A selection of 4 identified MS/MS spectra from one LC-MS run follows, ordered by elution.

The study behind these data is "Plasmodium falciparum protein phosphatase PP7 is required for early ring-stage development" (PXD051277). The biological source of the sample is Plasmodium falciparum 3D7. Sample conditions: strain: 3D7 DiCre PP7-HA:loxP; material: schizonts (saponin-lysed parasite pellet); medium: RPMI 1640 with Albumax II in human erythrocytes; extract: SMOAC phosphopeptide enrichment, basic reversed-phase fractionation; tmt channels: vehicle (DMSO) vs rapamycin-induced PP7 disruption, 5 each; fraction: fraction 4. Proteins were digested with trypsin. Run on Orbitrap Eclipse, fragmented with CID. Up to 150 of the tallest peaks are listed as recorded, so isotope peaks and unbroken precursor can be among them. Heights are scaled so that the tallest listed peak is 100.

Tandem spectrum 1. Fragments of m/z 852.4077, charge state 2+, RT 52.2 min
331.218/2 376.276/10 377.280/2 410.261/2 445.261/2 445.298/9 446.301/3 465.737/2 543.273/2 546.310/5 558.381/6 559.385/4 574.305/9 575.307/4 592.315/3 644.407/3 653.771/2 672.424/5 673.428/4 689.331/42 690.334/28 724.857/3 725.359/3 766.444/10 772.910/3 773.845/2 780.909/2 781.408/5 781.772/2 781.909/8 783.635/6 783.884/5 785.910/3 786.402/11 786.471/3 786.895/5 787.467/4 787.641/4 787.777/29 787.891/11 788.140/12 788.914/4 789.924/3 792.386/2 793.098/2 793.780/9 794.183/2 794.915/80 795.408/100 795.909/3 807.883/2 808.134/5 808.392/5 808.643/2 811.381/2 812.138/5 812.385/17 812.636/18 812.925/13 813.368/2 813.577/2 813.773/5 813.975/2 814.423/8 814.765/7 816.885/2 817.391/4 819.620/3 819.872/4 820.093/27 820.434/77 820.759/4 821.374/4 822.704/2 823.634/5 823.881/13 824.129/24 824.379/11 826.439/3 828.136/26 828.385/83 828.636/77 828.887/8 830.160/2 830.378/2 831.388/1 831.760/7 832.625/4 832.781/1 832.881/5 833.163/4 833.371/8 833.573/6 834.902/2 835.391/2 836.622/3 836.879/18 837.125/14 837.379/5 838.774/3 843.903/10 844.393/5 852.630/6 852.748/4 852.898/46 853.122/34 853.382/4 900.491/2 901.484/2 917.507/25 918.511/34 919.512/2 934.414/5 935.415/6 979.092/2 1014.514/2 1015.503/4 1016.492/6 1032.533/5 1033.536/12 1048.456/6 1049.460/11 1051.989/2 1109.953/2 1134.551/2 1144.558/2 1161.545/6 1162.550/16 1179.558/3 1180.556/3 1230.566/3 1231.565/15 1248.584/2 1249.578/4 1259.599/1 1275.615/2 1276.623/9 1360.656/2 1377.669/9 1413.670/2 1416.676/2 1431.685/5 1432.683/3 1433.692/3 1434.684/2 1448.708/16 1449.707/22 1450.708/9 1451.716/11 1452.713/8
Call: (tmt)-TNEDMNNIS(ph)K(tmt)
Probability correct: 90%
Could also be: nothing close
Theoretical neutral mass: 1702.8003 Da; Intensity explained: 14%; Bond coverage: 8 of 9; Taxon: Plasmodium falciparum
Fragment matches: 331.22 -> b1, 376.28 -> y1, 377.28 -> y1 iso1, 445.26 -> b2, 445.30 -> y2-H3PO4, 446.30 -> y2-H3PO4 iso1, 543.27 -> y2, 546.31 -> a3, 558.38 -> y3-H3PO4, 559.39 -> y3-H3PO4 iso1, 574.31 -> b3, 575.31 -> b3 iso1, 672.42 -> y4-H3PO4, 673.43 -> y4-H3PO4 iso1, 689.33 -> b4, 690.33 -> b4 iso1, 786.47 -> y5-H3PO4, 843.90 -> prec-NH3++, 917.51 -> y6-H3PO4, 934.41 -> b6, 935.42 -> b6 iso1, 1032.53 -> y7-H3PO4, 1048.46 -> b7, 1161.55 -> b8, 1230.57 -> b9-H3PO4, 1275.62 -> y9-H3PO4

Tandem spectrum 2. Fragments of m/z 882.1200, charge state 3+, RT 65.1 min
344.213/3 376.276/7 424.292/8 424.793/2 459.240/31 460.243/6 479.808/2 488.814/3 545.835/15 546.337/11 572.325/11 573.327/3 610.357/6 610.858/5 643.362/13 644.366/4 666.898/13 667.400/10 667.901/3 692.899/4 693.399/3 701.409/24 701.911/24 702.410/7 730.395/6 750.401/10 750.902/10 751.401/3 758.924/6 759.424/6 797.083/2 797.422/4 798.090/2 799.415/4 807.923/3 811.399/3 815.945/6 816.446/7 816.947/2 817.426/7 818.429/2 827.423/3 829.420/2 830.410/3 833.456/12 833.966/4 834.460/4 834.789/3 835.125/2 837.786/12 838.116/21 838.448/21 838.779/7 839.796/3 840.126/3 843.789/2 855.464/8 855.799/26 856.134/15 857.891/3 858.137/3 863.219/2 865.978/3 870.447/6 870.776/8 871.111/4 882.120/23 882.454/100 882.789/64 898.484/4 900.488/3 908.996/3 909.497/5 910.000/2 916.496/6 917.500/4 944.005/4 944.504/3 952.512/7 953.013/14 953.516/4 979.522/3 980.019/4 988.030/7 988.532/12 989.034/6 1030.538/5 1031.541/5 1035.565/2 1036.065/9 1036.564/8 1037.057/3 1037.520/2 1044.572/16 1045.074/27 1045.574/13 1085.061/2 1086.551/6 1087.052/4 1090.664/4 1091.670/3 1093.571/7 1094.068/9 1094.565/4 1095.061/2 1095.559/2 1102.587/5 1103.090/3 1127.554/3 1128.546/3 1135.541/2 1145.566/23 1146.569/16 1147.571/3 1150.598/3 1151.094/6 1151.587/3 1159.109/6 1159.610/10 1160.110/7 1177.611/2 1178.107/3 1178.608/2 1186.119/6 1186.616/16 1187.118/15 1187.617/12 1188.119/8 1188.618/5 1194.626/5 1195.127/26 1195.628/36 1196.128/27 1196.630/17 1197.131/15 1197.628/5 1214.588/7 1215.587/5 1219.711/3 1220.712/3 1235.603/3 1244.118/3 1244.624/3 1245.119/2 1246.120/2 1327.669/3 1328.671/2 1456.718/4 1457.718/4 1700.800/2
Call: (tmt)-NDLASSVNDS(ph)IENENK(tmt)K(tmt)
Probability correct: 99%
Could also be: nothing close
Theoretical neutral mass: 2643.3361 Da; Intensity explained: 43%; Bond coverage: 15 of 16; Taxon: Plasmodium falciparum
Fragment matches: 344.21 -> b1, 376.28 -> y1, 424.29 -> y3++, 424.79 -> y3++ iso1, 459.24 -> b2, 460.24 -> b2 iso1, 479.81 -> y4-H2O++, 488.81 -> y4++, 545.84 -> y5++, 546.34 -> y5++ iso1, 572.33 -> b3, 573.33 -> b3 iso1, 610.36 -> y6++, 610.86 -> y6++ iso1, 643.36 -> b4, 644.37 -> b4 iso1, 666.90 -> y7++, 667.40 -> y7++ iso1, 667.90 -> y7++ iso2, 701.41 -> y8-H3PO4++, 701.91 -> y8-H3PO4++ iso1, 702.41 -> y8-H3PO4++ iso2, 730.40 -> b5, 750.40 -> y8++, 750.90 -> y8++ iso1, 751.40 -> y8++ iso2, 758.92 -> y9-H3PO4++, 759.42 -> y9-H3PO4++ iso1, 799.42 -> b6-H2O, 815.95 -> y10-H3PO4++, 816.45 -> y10-H3PO4++ iso1, 816.95 -> y10-H3PO4++ iso2, 817.43 -> b6, 818.43 -> b6 iso1, 882.12 -> prec+++, 898.48 -> b7-H2O, 909.00 -> y12-H3PO4++, 909.50 -> y12-H3PO4++ iso1, 910.00 -> y12-H3PO4++ iso2, 916.50 -> b7, 917.50 -> b7 iso1, 952.51 -> y13-H3PO4++, 953.01 -> y13-H3PO4++ iso1, 953.52 -> y13-H3PO4++ iso2, 988.03 -> y14-H3PO4++, 988.53 -> y14-H3PO4++ iso1, 989.03 -> y14-H3PO4++ iso2, 1030.54 -> b8, 1031.54 -> b8 iso1, 1044.57 -> y15-H3PO4++, 1045.07 -> y15-H3PO4++ iso1, 1045.57 -> y15-H3PO4++ iso2, 1090.66 -> y5, 1091.67 -> y5 iso1, 1127.55 -> b9-H2O, 1128.55 -> b9-NH3, 1145.57 -> b9, 1146.57 -> b9 iso1, 1147.57 -> b9 iso2, 1214.59 -> b10-H3PO4, 1215.59 -> b10-H3PO4 iso1, 1219.71 -> y6, 1220.71 -> y6 iso1, 1327.67 -> b11-H3PO4, 1328.67 -> b11-H3PO4 iso1, 1456.72 -> b12-H3PO4, 1457.72 -> b12-H3PO4 iso1

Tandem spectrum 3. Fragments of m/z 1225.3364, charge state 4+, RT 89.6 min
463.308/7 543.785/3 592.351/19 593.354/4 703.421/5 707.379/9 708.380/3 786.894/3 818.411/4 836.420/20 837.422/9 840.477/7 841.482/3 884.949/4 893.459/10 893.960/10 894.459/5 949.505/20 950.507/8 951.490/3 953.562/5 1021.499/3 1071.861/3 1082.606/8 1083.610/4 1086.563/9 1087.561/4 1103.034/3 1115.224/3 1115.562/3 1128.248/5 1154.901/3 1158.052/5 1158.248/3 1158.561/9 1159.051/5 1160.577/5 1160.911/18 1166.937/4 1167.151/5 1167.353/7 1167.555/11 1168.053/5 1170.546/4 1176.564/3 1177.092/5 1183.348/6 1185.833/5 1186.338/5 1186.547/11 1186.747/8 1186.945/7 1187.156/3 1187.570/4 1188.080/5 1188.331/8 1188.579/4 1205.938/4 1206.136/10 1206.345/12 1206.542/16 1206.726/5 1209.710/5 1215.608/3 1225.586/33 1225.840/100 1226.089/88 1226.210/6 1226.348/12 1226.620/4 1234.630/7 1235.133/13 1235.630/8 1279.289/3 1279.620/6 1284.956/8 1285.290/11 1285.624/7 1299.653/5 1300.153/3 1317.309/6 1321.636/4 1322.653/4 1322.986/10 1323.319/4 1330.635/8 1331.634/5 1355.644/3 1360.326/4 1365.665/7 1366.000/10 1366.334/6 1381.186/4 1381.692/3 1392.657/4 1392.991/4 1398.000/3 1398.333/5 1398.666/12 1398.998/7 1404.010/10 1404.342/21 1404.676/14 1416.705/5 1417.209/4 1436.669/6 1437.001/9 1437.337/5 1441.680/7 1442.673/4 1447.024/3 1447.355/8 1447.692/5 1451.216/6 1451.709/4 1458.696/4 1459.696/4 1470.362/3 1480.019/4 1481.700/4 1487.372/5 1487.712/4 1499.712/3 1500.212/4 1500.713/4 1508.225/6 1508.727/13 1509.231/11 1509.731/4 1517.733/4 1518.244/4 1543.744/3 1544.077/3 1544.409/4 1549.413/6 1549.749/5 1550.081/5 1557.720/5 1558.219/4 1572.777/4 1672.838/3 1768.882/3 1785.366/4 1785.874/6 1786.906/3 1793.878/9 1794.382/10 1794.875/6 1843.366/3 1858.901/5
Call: (tmt)-ITSTAHLENNTNNQGNGK(tmt)DEYAS(ph)DTLLQDEHLEDESK(tmt)
Probability correct: 95%
Could also be: nothing close
Theoretical neutral mass: 4897.3136 Da; Intensity explained: 28%; Bond coverage: 16 of 36; Taxon: Plasmodium falciparum
Fragment matches: 463.31 -> y2, 543.79 -> y7++, 592.35 -> y3, 593.35 -> y3 iso1, 703.42 -> b5, 707.38 -> y4, 708.38 -> y4 iso1, 818.41 -> y5-H2O, 836.42 -> y5, 837.42 -> y5 iso1, 840.48 -> b6, 841.48 -> b6 iso1, 884.95 -> y13-NH3++, 893.46 -> y13++, 893.96 -> y13++ iso1, 894.46 -> y13++ iso2, 949.51 -> y6, 950.51 -> y6 iso1, 953.56 -> b7, 1082.61 -> b8, 1083.61 -> b8 iso1, 1086.56 -> y7, 1087.56 -> y7 iso1, 1215.61 -> y8, 1234.63 -> b19++, 1235.13 -> b19++ iso1, 1235.63 -> b19++ iso2, 1330.64 -> y9, 1331.63 -> y9 iso1, 1398.00 -> b33+++, 1398.33 -> b33+++ iso1, 1398.67 -> b33+++ iso2, 1399.00 -> b33+++ iso3, 1458.70 -> y10, 1459.70 -> y10 iso1, 1499.71 -> b23++, 1500.21 -> b23++ iso1, 1500.71 -> b23++ iso2, 1508.23 -> b24-H3PO4++, 1508.73 -> b24-H3PO4++ iso1, 1509.23 -> b24-H3PO4++ iso2, 1509.73 -> b24-H3PO4++ iso3, 1557.72 -> y23-NH3++, 1558.22 -> y23-NH3++ iso1, 1768.88 -> y13-NH3

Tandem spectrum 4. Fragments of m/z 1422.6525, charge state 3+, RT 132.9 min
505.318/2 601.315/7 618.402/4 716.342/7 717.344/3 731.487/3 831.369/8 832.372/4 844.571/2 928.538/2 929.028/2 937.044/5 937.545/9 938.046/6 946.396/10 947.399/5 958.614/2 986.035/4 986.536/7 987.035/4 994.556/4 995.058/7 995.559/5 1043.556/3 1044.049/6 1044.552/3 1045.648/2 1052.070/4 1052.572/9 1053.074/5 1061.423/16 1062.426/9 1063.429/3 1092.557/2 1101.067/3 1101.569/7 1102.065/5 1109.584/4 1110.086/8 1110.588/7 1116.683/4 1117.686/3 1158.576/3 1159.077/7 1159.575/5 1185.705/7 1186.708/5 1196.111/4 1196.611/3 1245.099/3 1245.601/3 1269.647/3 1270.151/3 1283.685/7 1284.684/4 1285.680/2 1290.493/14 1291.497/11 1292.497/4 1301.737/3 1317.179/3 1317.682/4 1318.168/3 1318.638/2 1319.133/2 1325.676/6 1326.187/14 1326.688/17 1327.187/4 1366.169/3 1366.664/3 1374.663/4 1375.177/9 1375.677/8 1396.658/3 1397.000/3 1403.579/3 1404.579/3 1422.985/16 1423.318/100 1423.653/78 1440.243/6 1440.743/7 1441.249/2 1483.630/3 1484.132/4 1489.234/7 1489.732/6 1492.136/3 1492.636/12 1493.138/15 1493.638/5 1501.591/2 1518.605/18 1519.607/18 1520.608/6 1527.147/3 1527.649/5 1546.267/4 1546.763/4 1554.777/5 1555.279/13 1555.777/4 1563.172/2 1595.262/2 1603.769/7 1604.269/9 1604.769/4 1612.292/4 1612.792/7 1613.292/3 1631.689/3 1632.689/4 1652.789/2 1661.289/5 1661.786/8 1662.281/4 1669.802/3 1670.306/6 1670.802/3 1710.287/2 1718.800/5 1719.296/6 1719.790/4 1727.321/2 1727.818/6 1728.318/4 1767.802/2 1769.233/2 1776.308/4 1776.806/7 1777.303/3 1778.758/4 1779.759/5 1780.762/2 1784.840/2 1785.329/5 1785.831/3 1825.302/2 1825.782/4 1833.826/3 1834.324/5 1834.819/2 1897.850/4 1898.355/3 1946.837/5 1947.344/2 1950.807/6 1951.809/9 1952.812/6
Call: (tmt)-AAGGDDDDDNDIDLFGDDDDNTK(tmt)DS(ph)ASNLLLEK(tmt)
Probability correct: 95%
Could also be: nothing close
Theoretical neutral mass: 4264.9265 Da; Intensity explained: 48%; Bond coverage: 22 of 32; Taxon: Plasmodium falciparum
Fragment matches: 505.32 -> y2, 601.32 -> b5, 618.40 -> y3, 716.34 -> b6, 717.34 -> b6 iso1, 731.49 -> y4, 831.37 -> b7, 832.37 -> b7 iso1, 844.57 -> y5, 937.04 -> y13-H3PO4++, 937.55 -> y13-H3PO4++ iso1, 938.05 -> y13-H3PO4++ iso2, 946.40 -> b8, 947.40 -> b8 iso1, 958.61 -> y6, 986.04 -> y13++, 986.54 -> y13++ iso1, 987.04 -> y13++ iso2, 994.56 -> y14-H3PO4++, 995.06 -> y14-H3PO4++ iso1, 995.56 -> y14-H3PO4++ iso2, 1043.56 -> y14++, 1044.05 -> y14++ iso1, 1044.55 -> y14++ iso2, 1045.65 -> y7, 1052.07 -> y15-H3PO4++, 1052.57 -> y15-H3PO4++ iso1, 1053.07 -> y15-H3PO4++ iso2, 1061.42 -> b9, 1062.43 -> b9 iso1, 1063.43 -> b9 iso2, 1092.56 -> y15-NH3++, 1101.07 -> y15++, 1101.57 -> y15++ iso1, 1102.07 -> y15++ iso2, 1109.58 -> y16-H3PO4++, 1110.09 -> y16-H3PO4++ iso1, 1110.59 -> y16-H3PO4++ iso2, 1116.68 -> y8, 1117.69 -> y8 iso1, 1158.58 -> y16++, 1159.08 -> y16++ iso1, 1159.58 -> y16++ iso2, 1185.71 -> y9-H3PO4, 1186.71 -> y9-H3PO4 iso1, 1283.69 -> y9, 1284.68 -> y9 iso1, 1285.68 -> y9 iso2, 1290.49 -> b11, 1291.50 -> b11 iso1, 1292.50 -> b11 iso2, 1325.68 -> y20-H3PO4++, 1326.19 -> y20-H3PO4++ iso1, 1326.69 -> y20-H3PO4++ iso2, 1327.19 -> y20-H3PO4++ iso3, 1366.17 -> y20-NH3++, 1366.66 -> y20-NH3++ iso1, 1374.66 -> y20++, 1375.18 -> y20++ iso1, 1375.68 -> y20++ iso2, 1403.58 -> b12, 1404.58 -> b12 iso1, 1483.63 -> b24-NH3++, 1484.13 -> b24-NH3++ iso1, 1492.14 -> b24++, 1501.59 -> b13-NH3, 1518.61 -> b13, 1519.61 -> b13 iso1, 1520.61 -> b13 iso2, 1631.69 -> b14, 1632.69 -> b14 iso1, 1778.76 -> b15, 1779.76 -> b15 iso1, 1780.76 -> b15 iso2, 1950.81 -> b17, 1951.81 -> b17 iso1, 1952.81 -> b17 iso2